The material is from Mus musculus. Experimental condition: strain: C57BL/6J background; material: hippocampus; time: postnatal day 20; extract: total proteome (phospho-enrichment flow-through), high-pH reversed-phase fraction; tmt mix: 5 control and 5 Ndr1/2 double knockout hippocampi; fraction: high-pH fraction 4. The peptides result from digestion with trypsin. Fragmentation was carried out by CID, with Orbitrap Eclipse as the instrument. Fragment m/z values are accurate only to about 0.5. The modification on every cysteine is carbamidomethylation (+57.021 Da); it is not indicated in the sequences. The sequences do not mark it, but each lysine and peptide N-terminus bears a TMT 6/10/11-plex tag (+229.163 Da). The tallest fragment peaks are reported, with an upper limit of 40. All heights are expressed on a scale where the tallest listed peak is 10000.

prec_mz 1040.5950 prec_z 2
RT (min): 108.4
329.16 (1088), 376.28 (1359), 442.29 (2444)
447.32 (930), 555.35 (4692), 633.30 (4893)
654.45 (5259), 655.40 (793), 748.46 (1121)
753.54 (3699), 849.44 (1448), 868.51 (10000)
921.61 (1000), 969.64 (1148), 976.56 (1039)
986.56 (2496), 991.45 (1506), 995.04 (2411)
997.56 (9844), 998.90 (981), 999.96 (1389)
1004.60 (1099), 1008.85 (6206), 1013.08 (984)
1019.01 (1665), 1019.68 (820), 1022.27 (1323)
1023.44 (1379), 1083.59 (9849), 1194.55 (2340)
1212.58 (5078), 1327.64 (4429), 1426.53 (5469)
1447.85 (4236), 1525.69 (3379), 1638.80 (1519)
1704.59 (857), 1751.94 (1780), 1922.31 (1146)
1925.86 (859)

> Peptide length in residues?
A total of 14 residues.

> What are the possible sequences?
* VLLVVDEPHTDWAK - 0.99

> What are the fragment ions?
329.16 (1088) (b1), 376.28 (1359) (y1), 442.29 (2444) (b2)
447.32 (930) (y2), 555.35 (4692) (b3), 633.30 (4893) (y3)
654.45 (5259) (b4), 655.40 (793) (b4 M+1), 748.46 (1121) (y4)
753.54 (3699) (b5), 849.44 (1448) (y5), 868.51 (10000) (b6)
921.61 (1000) (unassigned), 969.64 (1148) (a7), 976.56 (1039) (unassigned)
986.56 (2496) (y6), 991.45 (1506) (unassigned), 995.04 (2411) (unassigned)
997.56 (9844) (b7), 998.90 (981) (unassigned), 999.96 (1389) (unassigned)
1004.60 (1099) (unassigned), 1008.85 (6206) (unassigned), 1013.08 (984) (unassigned)
1019.01 (1665) (unassigned), 1019.68 (820) (unassigned), 1022.27 (1323) (unassigned)
1023.44 (1379) (unassigned), 1083.59 (9849) (y7), 1194.55 (2340) (y8-H2O)
1212.58 (5078) (y8), 1327.64 (4429) (y9), 1426.53 (5469) (y10)
1447.85 (4236) (b11), 1525.69 (3379) (y11), 1638.80 (1519) (y12)
1704.59 (857) (unassigned), 1751.94 (1780) (y13), 1922.31 (1146) (unassigned)
1925.86 (859) (unassigned)

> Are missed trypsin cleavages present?
No missed sites.

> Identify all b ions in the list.
b1, b2, b3, b4, b5, b6, b7 and b11.